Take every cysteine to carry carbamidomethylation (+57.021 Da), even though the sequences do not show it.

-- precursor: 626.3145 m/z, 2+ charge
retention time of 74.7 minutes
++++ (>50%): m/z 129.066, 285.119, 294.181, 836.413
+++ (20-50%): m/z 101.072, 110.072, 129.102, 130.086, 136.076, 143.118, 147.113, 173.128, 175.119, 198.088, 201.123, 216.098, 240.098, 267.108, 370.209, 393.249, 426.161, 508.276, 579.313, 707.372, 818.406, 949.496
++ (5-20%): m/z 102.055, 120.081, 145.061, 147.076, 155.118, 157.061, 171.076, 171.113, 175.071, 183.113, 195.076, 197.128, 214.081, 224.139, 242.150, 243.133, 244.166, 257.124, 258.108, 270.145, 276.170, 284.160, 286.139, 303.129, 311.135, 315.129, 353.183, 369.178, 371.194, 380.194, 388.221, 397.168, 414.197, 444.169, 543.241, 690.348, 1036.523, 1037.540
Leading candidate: AGSSIEQADVFK, 99%
Modified residues: none
Mass error: +0.1 ppm
Intensity explained: 69%
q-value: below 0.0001
Observed mass: 1250.614 Da
Order not shown by the fragments: A1-G2
Annotated peaks:
101.072	a2
102.055	imm(E)
120.081	imm(F)
129.066	b2
129.102	y1-H2O
130.086	y1-NH3
145.061	int(GS)
147.076	int(SS-CO)
147.113	y1
157.061	int(SS-H2O)
173.128	int(SI-CO)
175.071	int(SS)
183.113	int(SI-H2O)
198.088	b3-H2O
201.123	int(SI)
216.098	b3
240.098	int(EQ-H2O)
243.133	int(IE)
258.108	int(EQ)
276.170	y2-H2O
285.119	b4-H2O
286.139	int(ADV)
294.181	y2
303.129	b4
315.129	int(QAD)
353.183	int(IEQ-H2O)
371.194	int(IEQ)
393.249	y3
414.197	int(QADV)
444.169	int(EQAD)
508.276	y4
579.313	y5
690.348	y6-NH3
707.372	y6
818.406	y7-H2O
836.413	y7
949.496	y8
1036.523	y9

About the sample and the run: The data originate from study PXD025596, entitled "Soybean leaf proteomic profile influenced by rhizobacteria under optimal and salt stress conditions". Sample organism: Glycine max. Leaf protein extracted with a plant total protein kit after methanol/acetone washes, tryptic digestion, shotgun LC-MS/MS on Orbitrap, Mascot search against soybean RefSeq. Conditions of this sample: material: leaf; setting: growth chamber, vermiculite; time: 28 days after planting. Protease: trypsin. The data come from Q Exactive HF.